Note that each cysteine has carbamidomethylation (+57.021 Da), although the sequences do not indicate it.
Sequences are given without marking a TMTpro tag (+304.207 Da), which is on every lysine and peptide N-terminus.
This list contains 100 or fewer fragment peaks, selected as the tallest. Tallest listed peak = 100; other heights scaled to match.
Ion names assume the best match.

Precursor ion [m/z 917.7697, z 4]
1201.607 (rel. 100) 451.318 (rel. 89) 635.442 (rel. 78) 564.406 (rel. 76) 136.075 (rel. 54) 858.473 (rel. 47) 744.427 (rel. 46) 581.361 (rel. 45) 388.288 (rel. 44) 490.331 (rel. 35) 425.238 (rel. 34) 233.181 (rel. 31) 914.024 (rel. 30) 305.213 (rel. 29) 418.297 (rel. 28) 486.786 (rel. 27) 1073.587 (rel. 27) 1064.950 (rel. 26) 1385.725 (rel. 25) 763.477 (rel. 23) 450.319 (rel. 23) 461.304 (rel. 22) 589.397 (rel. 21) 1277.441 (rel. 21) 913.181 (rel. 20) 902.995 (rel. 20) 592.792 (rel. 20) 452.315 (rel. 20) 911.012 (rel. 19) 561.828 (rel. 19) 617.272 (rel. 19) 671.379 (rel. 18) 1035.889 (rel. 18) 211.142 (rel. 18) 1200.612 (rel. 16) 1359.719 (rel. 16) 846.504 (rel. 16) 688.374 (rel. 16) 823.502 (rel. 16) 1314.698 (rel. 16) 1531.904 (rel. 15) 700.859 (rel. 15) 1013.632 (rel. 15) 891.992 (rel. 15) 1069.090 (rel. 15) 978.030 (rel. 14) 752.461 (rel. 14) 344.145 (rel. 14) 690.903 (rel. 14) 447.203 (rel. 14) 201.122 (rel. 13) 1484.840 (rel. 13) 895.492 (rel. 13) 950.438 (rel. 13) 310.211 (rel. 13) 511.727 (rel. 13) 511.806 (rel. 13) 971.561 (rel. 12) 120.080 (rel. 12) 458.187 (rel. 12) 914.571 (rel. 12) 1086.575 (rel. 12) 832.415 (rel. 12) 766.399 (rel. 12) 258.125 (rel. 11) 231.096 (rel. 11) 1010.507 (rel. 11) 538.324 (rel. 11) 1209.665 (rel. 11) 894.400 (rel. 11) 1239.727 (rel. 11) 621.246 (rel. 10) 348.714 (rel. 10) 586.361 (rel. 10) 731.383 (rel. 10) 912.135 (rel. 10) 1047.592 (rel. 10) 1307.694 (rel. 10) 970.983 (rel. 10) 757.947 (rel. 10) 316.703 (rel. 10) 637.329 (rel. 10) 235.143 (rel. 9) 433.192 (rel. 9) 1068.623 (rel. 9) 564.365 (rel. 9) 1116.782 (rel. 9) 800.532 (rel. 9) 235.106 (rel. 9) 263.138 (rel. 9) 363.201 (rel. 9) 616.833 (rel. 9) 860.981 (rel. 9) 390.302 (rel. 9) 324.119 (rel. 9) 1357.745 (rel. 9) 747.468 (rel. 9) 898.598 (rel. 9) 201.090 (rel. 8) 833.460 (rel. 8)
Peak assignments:
mz,ion
451.318,y_1 +K
564.406,y_2 +L
635.442,y_3 +A
1531.904,y_11
418.297,b_1 +L
581.361,b_2 +Y
744.427,b_3 +Y
858.473,b_4 +N
971.561,b_5 +L
1086.575,b_6 +D
1201.607,b_7 +D
1314.698,b_8 +I
1385.725,b_9 +A
1069.090,b_13(2+)
747.468,y_4-NH3
757.947,y_11-NH3(2+)
390.302,a_1
310.211,PLV internal
344.145,LDD internal
425.238,PLVD internal
458.187,NLDD internal
538.324,PLVDI internal
589.397,VGK internal
752.461,YVGK internal
136.075,imm Y
305.213,tag ion
Interpretation: LYYNLDDIAYVGKPLVDIETEALK 0.99
Modifications: only the fixed ones | Formula: C152[13C]21H274N30[15N]6O49 | Calculated monoisotopic mass: 3667.0582 Da | Precursor error: -2.3 ppm | Explained intensity: 43% | Source protein: Lipoamide acyltransferase component of branched-chain alpha-keto acid dehydrogenase complex, mitochondrial (DBT, P11182) | Protein positions: 121-144 | Residues the ladder does not order: Y10-K13, P14-E21

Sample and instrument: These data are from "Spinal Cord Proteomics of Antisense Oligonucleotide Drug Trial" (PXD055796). The sample material stems from Homo sapiens. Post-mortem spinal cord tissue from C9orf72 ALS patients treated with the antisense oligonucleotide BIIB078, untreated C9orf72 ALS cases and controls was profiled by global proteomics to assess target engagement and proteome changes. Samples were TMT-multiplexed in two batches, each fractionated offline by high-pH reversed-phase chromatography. Experimental condition: run type: fraction series; material: spinal cord tissue; extract: high-pH reversed-phase peptide fraction; fraction: 05. Digest: trypsin. Instrument: Orbitrap Astral (fragmentation by HCD).